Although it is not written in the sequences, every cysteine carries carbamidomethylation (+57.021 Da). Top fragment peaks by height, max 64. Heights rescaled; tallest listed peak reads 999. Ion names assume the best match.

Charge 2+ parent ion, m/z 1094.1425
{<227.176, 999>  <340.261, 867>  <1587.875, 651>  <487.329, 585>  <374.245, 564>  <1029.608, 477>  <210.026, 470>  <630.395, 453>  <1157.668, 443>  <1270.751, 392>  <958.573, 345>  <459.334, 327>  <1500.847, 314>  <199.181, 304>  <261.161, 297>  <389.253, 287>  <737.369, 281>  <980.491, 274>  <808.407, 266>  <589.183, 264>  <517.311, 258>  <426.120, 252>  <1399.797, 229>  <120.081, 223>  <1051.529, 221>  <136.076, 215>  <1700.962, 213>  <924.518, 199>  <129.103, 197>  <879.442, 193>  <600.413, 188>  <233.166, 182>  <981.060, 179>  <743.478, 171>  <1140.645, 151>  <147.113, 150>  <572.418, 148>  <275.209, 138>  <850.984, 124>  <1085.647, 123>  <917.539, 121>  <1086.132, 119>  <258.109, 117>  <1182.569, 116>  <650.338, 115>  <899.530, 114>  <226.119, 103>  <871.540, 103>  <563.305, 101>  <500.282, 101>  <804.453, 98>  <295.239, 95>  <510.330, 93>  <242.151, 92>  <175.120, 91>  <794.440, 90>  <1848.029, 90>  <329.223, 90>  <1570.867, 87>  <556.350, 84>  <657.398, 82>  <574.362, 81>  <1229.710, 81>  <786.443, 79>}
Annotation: y1 = 147.113; y2 = 275.209; y3 = 389.253; y4 = 517.311; y5 = 630.395; y6 = 743.478; y7 = 871.540; y8 = 958.573; y9 = 1029.608; y10 = 1157.668; y11 = 1270.751; y12 = 1399.797; y13 = 1500.847; y14 = 1587.875; y14²⁺ = 794.440; y15 = 1700.962; y15²⁺ = 850.984; y16 = 1848.029; y16²⁺ = 924.518; y17²⁺ = 981.060; b2 = 227.176; b3 = 340.261; b4 = 487.329; b5 = 600.413; b8 = 917.539; b11 = 1229.710; y1-H2O = 129.103; y4-NH3 = 500.282; b8-H2O = 899.530; a2 = 199.181; a4 = 459.334; a5 = 572.418; int. LF-CO = 233.166; int. LQ = 242.151; int. LF = 261.161; int. LLF = 374.245; immonium F = 120.081
Peptide call: LLLFLSTELQASQILQNKK
Reliability: firm, 99%
Elemental formula: C100H171N25O29 | Theoretical neutral mass: 2186.2675 Da | Matched intensity: 72% | Bonds covered: 17 of 18 | Source protein: Protein FAM98B (FAM98B, Q52LJ0) | Location: 116-134 | Taxon: Homo sapiens | Residues whose order the peaks leave open: none

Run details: The sample under study is from Homo sapiens. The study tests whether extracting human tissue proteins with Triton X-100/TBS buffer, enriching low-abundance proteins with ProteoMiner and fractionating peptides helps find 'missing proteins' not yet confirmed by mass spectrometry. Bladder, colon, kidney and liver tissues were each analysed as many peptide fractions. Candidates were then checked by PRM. Recorded for this sample: material: bladder tissue; method: LC-MS/MS, Q Exactive HF. The digesting enzyme was trypsin. Fragmented by HCD.